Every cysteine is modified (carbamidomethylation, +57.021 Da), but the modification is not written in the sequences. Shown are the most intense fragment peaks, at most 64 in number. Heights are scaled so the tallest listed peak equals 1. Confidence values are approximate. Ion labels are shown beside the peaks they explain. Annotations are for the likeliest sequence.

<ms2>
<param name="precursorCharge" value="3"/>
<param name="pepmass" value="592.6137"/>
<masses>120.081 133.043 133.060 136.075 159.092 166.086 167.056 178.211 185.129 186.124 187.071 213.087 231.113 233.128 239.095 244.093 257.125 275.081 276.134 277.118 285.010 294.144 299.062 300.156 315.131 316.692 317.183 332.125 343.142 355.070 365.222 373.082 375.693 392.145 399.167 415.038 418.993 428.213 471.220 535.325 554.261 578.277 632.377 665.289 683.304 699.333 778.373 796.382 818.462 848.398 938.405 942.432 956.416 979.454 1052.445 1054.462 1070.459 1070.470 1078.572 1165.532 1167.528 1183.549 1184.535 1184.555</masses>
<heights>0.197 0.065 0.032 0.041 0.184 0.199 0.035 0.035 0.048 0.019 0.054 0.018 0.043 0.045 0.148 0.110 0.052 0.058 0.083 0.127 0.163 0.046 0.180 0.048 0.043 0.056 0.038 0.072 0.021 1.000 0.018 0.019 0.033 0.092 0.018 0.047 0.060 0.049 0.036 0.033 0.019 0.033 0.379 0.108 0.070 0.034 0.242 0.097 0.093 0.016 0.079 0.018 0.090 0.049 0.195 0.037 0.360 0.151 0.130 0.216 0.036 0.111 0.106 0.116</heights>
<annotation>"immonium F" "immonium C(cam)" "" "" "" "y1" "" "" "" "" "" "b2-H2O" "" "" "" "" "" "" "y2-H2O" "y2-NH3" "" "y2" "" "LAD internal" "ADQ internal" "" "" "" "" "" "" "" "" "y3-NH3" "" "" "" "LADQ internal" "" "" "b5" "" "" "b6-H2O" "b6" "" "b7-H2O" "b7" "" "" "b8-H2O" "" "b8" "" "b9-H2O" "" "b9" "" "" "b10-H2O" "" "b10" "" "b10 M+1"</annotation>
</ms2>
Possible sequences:
1. ETVSHEICNLLADQF (prob. 0.99)
Modifications: only the fixed ones
Formula: C76H118N20O27S
Monoisotopic mass: 1774.8196 Da
Explained intensity: 41%
Observed mass: 1774.819 Da

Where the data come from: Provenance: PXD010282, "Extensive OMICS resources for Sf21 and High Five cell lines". The study covers Spodoptera frugiperda and Trichoplusia ni. Sample conditions: strain: High Five; material: cells; extract: tryptic peptides, high pH reversed-phase prefractionated; method: MaxQuant Andromeda peak list, HCD FTMS. The proteins underwent trypsin digestion. Fragment m/z values are singly charged equivalents where a charge could be assigned, and as recorded otherwise.